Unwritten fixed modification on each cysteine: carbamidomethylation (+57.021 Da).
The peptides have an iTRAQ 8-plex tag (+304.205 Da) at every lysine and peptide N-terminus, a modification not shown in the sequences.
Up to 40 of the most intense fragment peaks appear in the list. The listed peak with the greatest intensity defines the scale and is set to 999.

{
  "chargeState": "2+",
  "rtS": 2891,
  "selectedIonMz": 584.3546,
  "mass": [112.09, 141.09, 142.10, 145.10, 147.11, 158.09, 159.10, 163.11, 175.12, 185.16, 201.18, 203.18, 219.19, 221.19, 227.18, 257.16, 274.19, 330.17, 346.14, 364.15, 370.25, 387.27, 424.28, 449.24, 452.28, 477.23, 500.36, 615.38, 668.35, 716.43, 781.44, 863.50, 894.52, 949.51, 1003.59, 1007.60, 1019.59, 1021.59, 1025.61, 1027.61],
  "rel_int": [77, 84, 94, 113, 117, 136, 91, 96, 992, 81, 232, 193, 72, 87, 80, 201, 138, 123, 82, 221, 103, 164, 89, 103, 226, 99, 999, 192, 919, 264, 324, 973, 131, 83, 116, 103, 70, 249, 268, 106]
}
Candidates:
  FTDILVR - confident
Mods: only the fixed ones
Chemical formula: C47[13C]7H90N13[15N]O14
Share of listed intensity explained: 58%
Bonds covered: 6 of 6
Precursor neutral mass: 1166.695 Da
Order not shown by the fragments: none
Peaks accounted for: 175.12: y(1) +R, 274.19: y(2) +V, 387.27: y(3) +L, 500.36: y(4) +I, 615.38: y(5) +D, 716.43: y(6) +T, 452.28: b(1) +F, 668.35: b(3) +TD, 781.44: b(4) +I, 894.52: b(5) +L, 158.09: y(1)-17, 257.16: y(2)-17, 370.25: y(3)-17, 424.28: a(1), 227.18: internal IL, 330.17: internal TDI, 112.09: imm(R-17)

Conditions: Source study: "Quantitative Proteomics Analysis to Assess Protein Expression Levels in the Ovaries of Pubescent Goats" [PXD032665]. The origin of the sample is Capra hircus. The sample: strain: Anhui white goat; material: ovary; itraq mix: prepubertal and pubertal ovaries. The sample was digested using trypsin. Spectra were acquired on Q Exactive HF.